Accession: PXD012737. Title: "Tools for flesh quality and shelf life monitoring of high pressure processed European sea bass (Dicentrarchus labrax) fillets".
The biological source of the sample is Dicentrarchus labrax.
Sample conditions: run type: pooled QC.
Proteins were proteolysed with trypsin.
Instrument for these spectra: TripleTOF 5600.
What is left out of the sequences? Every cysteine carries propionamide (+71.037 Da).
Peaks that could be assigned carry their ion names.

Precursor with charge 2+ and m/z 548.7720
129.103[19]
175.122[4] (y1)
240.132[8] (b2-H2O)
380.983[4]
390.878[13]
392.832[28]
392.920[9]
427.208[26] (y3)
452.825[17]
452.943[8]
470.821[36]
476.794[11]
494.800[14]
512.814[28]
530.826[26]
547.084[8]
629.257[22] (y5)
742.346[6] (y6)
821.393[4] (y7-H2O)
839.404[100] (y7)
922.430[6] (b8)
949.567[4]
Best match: [Acetyl]-SKPLSDHDR, probability 99%
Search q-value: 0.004
Observed mass: 1095.529 Da
Stretches of unproven order: S1-K2, S5-D6, H7-D8